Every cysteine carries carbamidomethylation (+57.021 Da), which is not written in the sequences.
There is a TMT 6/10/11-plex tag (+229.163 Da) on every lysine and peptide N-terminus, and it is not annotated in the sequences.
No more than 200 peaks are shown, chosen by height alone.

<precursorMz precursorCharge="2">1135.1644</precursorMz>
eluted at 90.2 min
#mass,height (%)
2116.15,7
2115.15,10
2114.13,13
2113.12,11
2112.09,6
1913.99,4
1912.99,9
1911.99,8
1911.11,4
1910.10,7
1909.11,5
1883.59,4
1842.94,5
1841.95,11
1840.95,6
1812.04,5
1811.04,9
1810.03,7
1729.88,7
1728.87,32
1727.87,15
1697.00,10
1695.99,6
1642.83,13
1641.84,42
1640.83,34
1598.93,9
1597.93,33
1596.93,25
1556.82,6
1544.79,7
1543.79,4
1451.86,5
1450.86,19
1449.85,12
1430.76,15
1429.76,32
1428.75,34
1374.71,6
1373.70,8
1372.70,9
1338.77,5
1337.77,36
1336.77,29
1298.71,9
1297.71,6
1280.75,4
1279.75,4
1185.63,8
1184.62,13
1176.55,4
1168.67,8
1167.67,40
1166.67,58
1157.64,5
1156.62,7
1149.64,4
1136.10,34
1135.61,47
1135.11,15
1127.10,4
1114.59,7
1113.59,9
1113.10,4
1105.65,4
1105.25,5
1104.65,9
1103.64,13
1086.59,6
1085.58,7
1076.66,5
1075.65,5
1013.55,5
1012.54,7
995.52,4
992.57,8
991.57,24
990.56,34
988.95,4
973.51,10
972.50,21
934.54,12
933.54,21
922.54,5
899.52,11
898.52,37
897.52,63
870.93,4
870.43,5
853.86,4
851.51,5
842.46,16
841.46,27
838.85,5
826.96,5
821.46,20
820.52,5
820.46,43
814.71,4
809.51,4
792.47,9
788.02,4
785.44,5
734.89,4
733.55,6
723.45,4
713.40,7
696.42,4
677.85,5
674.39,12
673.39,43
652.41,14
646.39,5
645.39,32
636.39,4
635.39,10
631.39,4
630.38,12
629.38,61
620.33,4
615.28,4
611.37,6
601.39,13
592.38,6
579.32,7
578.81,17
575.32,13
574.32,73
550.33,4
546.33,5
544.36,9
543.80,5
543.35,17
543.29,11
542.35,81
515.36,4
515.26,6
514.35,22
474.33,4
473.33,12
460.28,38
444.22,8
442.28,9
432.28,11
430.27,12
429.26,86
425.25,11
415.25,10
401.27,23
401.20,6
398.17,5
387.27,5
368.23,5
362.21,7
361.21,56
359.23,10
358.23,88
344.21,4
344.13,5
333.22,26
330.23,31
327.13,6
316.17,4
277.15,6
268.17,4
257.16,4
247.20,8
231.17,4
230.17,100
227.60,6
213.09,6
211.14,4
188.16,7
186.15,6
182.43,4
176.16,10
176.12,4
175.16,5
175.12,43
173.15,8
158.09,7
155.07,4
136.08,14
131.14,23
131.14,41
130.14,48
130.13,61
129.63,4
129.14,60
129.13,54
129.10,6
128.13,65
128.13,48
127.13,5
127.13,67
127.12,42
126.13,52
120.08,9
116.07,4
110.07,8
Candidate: MVNVFLGIPFAQAPLGPLR
Posterior probability: 0.90
Monoisotopic mass: 2268.3020 Da
Precursor error: +5.4 ppm
Backbone bonds with an ion: 14 of 18
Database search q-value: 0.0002
Protein match: Carboxylesterase 3A (Ces3a, Q63880)
Position in protein: 59-77
Organism: Mus musculus
Precursor neutral mass: 2268.314 Da
Matched peaks:
- immonium F, 120.08
- tag reporter, 126.13
- tag reporter, 127.12
- tag reporter, 127.13
- tag reporter, 127.13
- tag reporter, 128.13
- tag reporter, 128.13
- tag reporter, 129.13
- tag reporter, 129.14
- tag reporter, 130.13
- tag reporter, 130.14
- tag reporter, 131.14
- tag reporter, 131.14
- y(1)-NH3, 158.09
- y(1), 175.12
- y(1) M+1, 176.12
- whole tag, 230.17
- whole tag M+1, 231.17
- internal GIP, 268.17
- internal PFA, 316.17
- a(1), 333.22
- b(1), 361.21
- b(1) M+1, 362.21
- y(3)-NH3, 368.23
- y(4)-NH3, 425.25
- a(2), 432.28
- y(4), 442.28
- internal PFAQ, 444.22
- b(2), 460.28
- internal PFAQA, 515.26
- a(3), 546.33
- b(3), 574.32
- b(3) M+1, 575.32
- y(6)-NH3, 635.39
- y(6)-NH3 M+1, 636.39
- a(4), 645.39
- a(4) M+1, 646.39
- y(6), 652.41
- b(4), 673.39
- b(4) M+1, 674.39
- y(7), 723.45
- a(5), 792.47
- b(5), 820.46
- b(5) M+1, 821.46
- y(8), 851.51
- y(9), 922.54
- b(6), 933.54
- b(6) M+1, 934.54
- b(7), 990.56
- b(7) M+1, 991.57
- b(7) M+2, 992.57
- a(8), 1075.65
- a(8) M+1, 1076.66
- b(8), 1103.64
- b(8) M+1, 1104.65
- b(8) M+2, 1105.65
- y(11)-NH3, 1149.64
- y(11), 1166.67
- y(11) M+1, 1167.67
- y(11) M+2, 1168.67
- y(12), 1279.75
- y(12) M+1, 1280.75
- y(13), 1336.77
- y(13) M+1, 1337.77
- y(13) M+2, 1338.77
- y(14), 1449.85
- y(14) M+1, 1450.86
- y(14) M+2, 1451.86
- y(15), 1596.93
- y(15) M+1, 1597.93
- y(15) M+2, 1598.93
- y(16), 1695.99
- y(16) M+1, 1697.00
- y(17), 1810.03
- y(17) M+1, 1811.04
- y(17) M+2, 1812.04
- y(18), 1909.11
- y(18) M+1, 1910.10
- y(18) M+2, 1911.11
Apparently also in the isolation window: QALSPDMLATDLAYYLVR (2+), giving y(3) 387.27, b(2) 429.26, b(3) 542.35, y(4) 550.33, b(4) 629.38, y(5) 713.40, b(6) 841.46, y(7) 897.52, b(7) 972.50, y(8) 1012.54, b(8) 1085.58, y(9) 1113.59, b(9) 1156.62, y(10) 1184.62, y(11) 1297.71, b(11) 1372.70, y(12) 1428.75, y(13) 1543.79, b(13) 1556.82, y(14) 1640.83, y(15) 1727.87, y(16) 1840.95, y(17) 1911.99

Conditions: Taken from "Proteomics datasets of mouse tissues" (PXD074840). The sample originates from Mus musculus. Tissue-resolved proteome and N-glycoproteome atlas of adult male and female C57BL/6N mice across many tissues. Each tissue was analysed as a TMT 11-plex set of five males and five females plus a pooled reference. The sample: strain: C57BL/6N; sex: male and female mixed in TMT set. The protein sample was treated with trypsin for digestion. Spectra from Orbitrap Exploris 240, fragmentation method HCD.